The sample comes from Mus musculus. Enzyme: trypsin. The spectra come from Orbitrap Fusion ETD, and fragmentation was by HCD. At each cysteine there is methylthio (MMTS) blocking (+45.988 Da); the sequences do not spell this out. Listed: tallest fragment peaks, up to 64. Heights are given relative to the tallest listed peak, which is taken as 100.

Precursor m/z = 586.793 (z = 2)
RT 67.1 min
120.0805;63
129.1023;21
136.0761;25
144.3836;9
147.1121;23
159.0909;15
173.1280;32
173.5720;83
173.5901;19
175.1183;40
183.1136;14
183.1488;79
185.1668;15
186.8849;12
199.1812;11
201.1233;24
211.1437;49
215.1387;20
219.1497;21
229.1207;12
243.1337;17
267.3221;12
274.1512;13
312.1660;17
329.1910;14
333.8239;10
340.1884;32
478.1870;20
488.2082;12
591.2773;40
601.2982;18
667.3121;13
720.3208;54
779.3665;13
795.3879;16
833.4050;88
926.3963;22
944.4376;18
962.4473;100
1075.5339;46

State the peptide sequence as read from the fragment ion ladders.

The precursor sits at m/z 586.793 with charge 2+, so the neutral mass is 1171.571 Da.

With water plus a proton (19.018) as the starting point, the y ladder from the C-terminus reads:
y1 175.1183: +156.1005 = R
y3 329.1910: +154.0727 = perhaps G + P (order unknown)
y4 478.1870: +148.9960 = C(+45.99)
y5 591.2773: +113.0903 = L/I
y6 720.3208: +129.0435 = E
y7 833.4050: +113.0842 = L/I
y8 962.4473: +129.0423 = E
y9 1075.5339: +113.0866 = L/I
From the final y ion to the full peptide (MH+): 97.04 = P

b ions in order from the N-terminus, measured from a proton (1.007):
b2 211.1437: +210.1364 = perhaps L/I + P (order unknown)
b3 340.1884: +129.0447 = E

Combined: PLELELC[154.0727 Da]R. These steps give only the mass of each gap. Leu and Ile weigh the same, so both are written L.

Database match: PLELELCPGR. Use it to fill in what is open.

154.0727 Da is PG, whose residues add up to 154.074.
Total: 1171.573 Da calculated, 1171.571 Da from the precursor.

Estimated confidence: confident, 99%
Identified fragments: y1 at 175.1183; a2 at 183.1488; b2 at 211.1437; int(LE-CO) at 215.1387; int(LE) at 243.1337; y3-NH3 at 312.1660; y3 at 329.1910; b3 at 340.1884; y4 at 478.1870; y5 at 591.2773; y6 at 720.3208; y7 at 833.4050; y8-H2O at 944.4376; y8 at 962.4473; y9 at 1075.5339